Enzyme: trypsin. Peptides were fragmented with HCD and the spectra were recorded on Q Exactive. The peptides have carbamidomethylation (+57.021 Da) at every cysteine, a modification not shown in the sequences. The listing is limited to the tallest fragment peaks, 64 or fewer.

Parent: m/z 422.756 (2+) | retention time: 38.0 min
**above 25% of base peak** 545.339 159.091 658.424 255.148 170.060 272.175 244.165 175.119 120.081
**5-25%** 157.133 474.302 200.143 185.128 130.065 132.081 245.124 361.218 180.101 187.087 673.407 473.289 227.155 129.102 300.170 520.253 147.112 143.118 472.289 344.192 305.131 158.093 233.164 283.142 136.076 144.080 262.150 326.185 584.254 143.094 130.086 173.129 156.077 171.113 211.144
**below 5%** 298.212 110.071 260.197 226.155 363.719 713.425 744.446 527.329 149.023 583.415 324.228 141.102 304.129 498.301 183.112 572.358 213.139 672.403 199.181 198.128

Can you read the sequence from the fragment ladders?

The precursor sits at m/z 422.756 with charge 2+, so the neutral mass is 843.497 Da.

y ions: C-terminus first, starting mass water plus a proton (19.018):
y1 175.119: +156.101 = R
y2 262.150: +87.031 = S
y3 361.218: +99.068 = V
y4 474.302: +113.084 = L/I
y5 545.339: +71.037 = A
y6 658.424: +113.085 = L/I
The whole peptide (MH+) lies 186.08 above the last y ion, matching W

The peptide that matches is WLAIVSR, with a calculated mass of 843.497 Da. The masses do not tell L from I, so that choice is not read from the ladders.

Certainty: 0.99
Peak assignments: 157.133 internal-LA-CO | 158.093 y1-NH3 | 159.091 Imm-W | 175.119 y1 | 185.128 internal-LA | 245.124 y2-NH3 | 262.150 y2 | 272.175 a2 | 298.212 internal-LAI | 300.170 b2 | 344.192 y3-NH3 | 361.218 y3 | 474.302 y4 | 527.329 y5-H2O | 545.339 y5 | 658.424 y6